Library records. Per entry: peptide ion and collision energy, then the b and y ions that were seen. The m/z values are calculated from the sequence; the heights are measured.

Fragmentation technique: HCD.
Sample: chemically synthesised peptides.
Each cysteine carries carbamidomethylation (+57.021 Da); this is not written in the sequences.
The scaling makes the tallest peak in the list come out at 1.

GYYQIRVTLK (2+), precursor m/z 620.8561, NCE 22
* 147.113:0.90 <y1>
* 221.092:0.24 <b2>
* 260.197:0.46 <y2>
* 361.245:0.22 <y3>
* 384.155:0.20 <b3>
* 429.282:0.12 <y7²⁺>
* 460.313:0.18 <y4>
* 491.261:0.16 <b8²⁺>
* 510.814:1.00 <y8²⁺>
* 512.214:0.18 <b4>
* 547.803:0.17 <b9²⁺>
* 592.345:0.21 <y9²⁺>
* 616.414:0.46 <y5>
* 729.498:0.35 <y6>
* 781.399:0.14 <b6>
* 857.557:0.40 <y7>
* 880.468:0.18 <b7>
* 981.515:0.39 <b8>
* 1020.620:0.31 <y8>
* 1094.599:1.00 <b9>

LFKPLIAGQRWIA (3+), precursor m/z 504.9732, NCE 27
* 203.139:0.09 <y2>
* 261.160:0.18 <b2>
* 300.199:0.03 <b5²⁺>
* 356.741:0.11 <b6²⁺>
* 365.703:0.05 <y6²⁺>
* 389.255:0.05 <b3>
* 392.260:0.12 <b7²⁺>
* 401.222:0.10 <y7²⁺>
* 457.764:0.02 <y8²⁺>
* 486.307:0.03 <b4>
* 514.306:0.06 <y9²⁺>
* 545.319:0.13 <y4>
* 562.851:0.39 <b10²⁺>
* 599.392:0.49 <b5>
* 626.880:0.36 <y11²⁺>
* 655.890:0.84 <b11²⁺>
* 673.378:0.21 <y5>
* 700.414:0.20 <y12²⁺>
* 712.476:0.44 <b6>
* 730.399:1.00 <y6>
* 783.513:0.06 <b7>
* 801.437:0.92 <y7>
* 914.521:0.05 <y8>
* 1124.657:0.10 <y10>

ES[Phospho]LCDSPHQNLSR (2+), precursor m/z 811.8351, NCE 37
* 175.119:0.14 <y1>
* 262.151:0.18 <y2>
* 375.235:0.10 <y3>
* 377.701:0.26 <y6²⁺>
* 426.228:0.18 <y7²⁺>
* 469.744:0.06 <y8²⁺>
* 489.278:0.29 <y4>
* 527.257:0.04 <y9²⁺>
* 607.273:0.13 <y10²⁺>
* 617.337:0.43 <y5>
* 663.815:0.02 <y11²⁺>
* 754.395:0.25 <y6>
* 851.448:1.00 <y7>
* 938.480:0.50 <y8>
* 1053.507:0.36 <y9>
* 1213.538:0.26 <y10>

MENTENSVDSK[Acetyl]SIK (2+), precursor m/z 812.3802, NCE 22
* 147.113:0.16 <y1>
* 260.197:0.07 <y2>
* 261.090:0.34 <b2>
* 347.229:0.28 <y3>
* 375.133:0.28 <b3>
* 476.181:0.26 <b4>
* 517.334:0.09 <y4>
* 604.366:0.24 <y5>
* 605.224:0.32 <b5>
* 682.339:0.56 <y12²⁺>
* 719.266:0.16 <b6>
* 719.393:0.64 <y6>
* 746.860:0.14 <y13²⁺>
* 806.299:0.11 <b7>
* 818.462:0.36 <y7>
* 905.494:0.47 <y8>
* 1019.537:1.00 <y9>
* 1107.426:0.04 <b10>
* 1148.579:0.49 <y10>
* 1249.627:0.32 <y11>
* 1277.531:0.07 <b11>
* 1363.670:0.32 <y12>
* 1477.647:0.05 <b13>

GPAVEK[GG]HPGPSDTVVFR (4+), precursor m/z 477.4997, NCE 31
* 155.081:0.15 <b2>
* 175.119:0.17 <y1>
* 211.132:0.04 <y3²⁺>
* 226.119:0.16 <b3>
* 260.666:0.01 <y4²⁺>
* 322.187:0.33 <y2>
* 325.187:0.04 <b4>
* 421.256:1.00 <y3>
* 463.225:0.03 <b13³⁺>
* 494.254:0.01 <b9²⁺>
* 520.324:0.17 <y4>
* 529.271:0.02 <b15³⁺>
* 586.296:0.04 <b11²⁺>
* 621.372:0.03 <y5>
* 643.810:0.17 <b12²⁺>
* 694.334:0.17 <b13²⁺>
* 696.367:0.02 <b6>
* 743.868:0.02 <b14²⁺>
* 833.426:0.08 <b7>

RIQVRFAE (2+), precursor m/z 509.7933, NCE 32
* 148.060:0.48 <y1>
* 219.098:0.39 <y2>
* 249.163:0.03 <b4²⁺>
* 270.192:0.09 <b2>
* 327.214:1.00 <b5²⁺>
* 366.166:0.11 <y3>
* 398.251:0.43 <b3>
* 400.748:0.23 <b6²⁺>
* 436.267:0.65 <b7²⁺>
* 497.319:0.32 <b4>
* 522.267:0.11 <y4>
* 621.336:0.23 <y5>
* 749.394:0.62 <y6>
* 862.478:0.65 <y7>

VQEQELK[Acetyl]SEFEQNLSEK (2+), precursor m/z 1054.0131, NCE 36
* 147.113:0.22 <y1>
* 228.134:1.00 <b2>
* 276.155:0.15 <y2>
* 357.177:0.43 <b3>
* 363.187:0.62 <y3>
* 476.271:0.34 <y4>
* 485.235:0.15 <b4>
* 590.314:0.53 <y5>
* 614.278:0.23 <b5>
* 718.373:0.33 <y6>
* 727.362:0.04 <b6>
* 847.416:0.33 <y7>
* 994.484:0.39 <y8>
* 1123.527:0.21 <y9>
* 1210.559:0.80 <y10>
* 1380.664:0.38 <y11>
* 1493.748:0.18 <y12>
* 1622.791:0.04 <y13>

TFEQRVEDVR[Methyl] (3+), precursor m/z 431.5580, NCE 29
* 189.135:0.09 <y1>
* 249.123:0.09 <b2>
* 288.203:0.57 <y2>
* 394.225:0.03 <y6²⁺>
* 403.230:0.04 <y3>
* 458.254:0.33 <y7²⁺>
* 522.775:1.00 <y8²⁺>
* 532.273:0.05 <y4>
* 596.309:0.51 <y9²⁺>
* 631.341:0.05 <y5>

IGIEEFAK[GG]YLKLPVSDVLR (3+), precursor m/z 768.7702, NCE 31
* 171.113:0.16 <b2>
* 175.119:0.07 <y1>
* 284.197:0.07 <b3>
* 387.271:0.06 <y3>
* 393.229:0.16 <y7²⁺>
* 413.239:0.08 <b4>
* 449.771:0.05 <y8²⁺>
* 513.819:0.05 <y9²⁺>
* 542.282:0.05 <b5>
* 589.330:0.11 <y5>
* 651.893:0.05 <y11²⁺>
* 688.399:0.06 <y6>
* 703.888:0.11 <b11²⁺>
* 760.430:0.23 <b12²⁺>
* 772.962:0.13 <y12²⁺>
* 785.452:1.00 <y7>
* 808.480:0.26 <y13²⁺>
* 882.014:0.44 <y14²⁺>
* 898.536:0.29 <y8>
* 946.536:0.49 <y15²⁺>
* 1011.057:0.77 <y16²⁺>
* 1026.631:0.12 <y9>
* 1067.599:0.12 <y17²⁺>
* 1096.110:0.59 <y18²⁺>
* 1139.715:0.06 <y10>
* 1278.673:0.07 <b10>
* 1302.778:0.04 <y11>

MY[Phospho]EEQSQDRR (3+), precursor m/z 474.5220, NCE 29
* 166.114:0.13 <y2²⁺>
* 175.119:0.05 <y1>
* 331.172:0.05 <y5²⁺>
* 331.220:0.11 <y2>
* 375.077:0.11 <b2>
* 395.202:0.10 <y6²⁺>
* 446.247:0.01 <y3>
* 459.723:0.16 <y7²⁺>
* 504.120:0.03 <b3>
* 524.244:0.51 <y8²⁺>
* 574.306:0.01 <y4>
* 633.163:0.03 <b4>
* 645.759:1.00 <y9²⁺>

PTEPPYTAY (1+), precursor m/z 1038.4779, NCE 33
* 199.108:0.04 <b2>
* 328.150:0.06 <b3>
* 354.166:0.02 <y3>
* 425.203:0.06 <b4>
* 614.282:0.09 <y5>
* 685.319:0.06 <b6>
* 711.335:1.00 <y6>
* 786.367:0.06 <b7>
* 857.404:0.05 <b8>